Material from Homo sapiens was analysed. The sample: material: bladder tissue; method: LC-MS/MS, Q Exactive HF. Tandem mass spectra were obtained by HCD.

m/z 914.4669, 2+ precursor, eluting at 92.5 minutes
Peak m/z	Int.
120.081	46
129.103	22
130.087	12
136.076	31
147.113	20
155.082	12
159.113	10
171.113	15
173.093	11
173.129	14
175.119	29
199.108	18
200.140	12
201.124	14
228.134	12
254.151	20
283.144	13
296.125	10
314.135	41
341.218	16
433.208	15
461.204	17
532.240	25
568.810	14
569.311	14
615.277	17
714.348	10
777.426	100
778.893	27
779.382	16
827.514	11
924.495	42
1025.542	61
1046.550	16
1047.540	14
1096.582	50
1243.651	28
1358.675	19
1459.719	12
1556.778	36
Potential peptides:
  ATVPTDFATFPSSAFLR (firm)
Elemental formula: C85H126N20O25; Monoisotopic mass: 1826.9203 Da; Precursor error: -0.6 ppm; Intensity explained: 73%; Bonds covered: 10 of 16
Peak assignments:
y7	777.43
y9	1025.54
y10	1096.58
immonium F	120.08
y8	924.50
int PTD	314.14
y14	1556.78
y1	175.12
y11	1243.65
y14++	778.89
int PTDFA	532.24
b3-H2O	254.15
y12	1358.68
int PT	199.11
int PTDF	461.20
int TFPS	433.21
int PT-CO	171.11
int TV-CO	173.13
int TV	201.12
y13	1459.72
b2-H2O	155.08
b2	173.09
int PTD-H2O	296.13
b7-H2O	714.35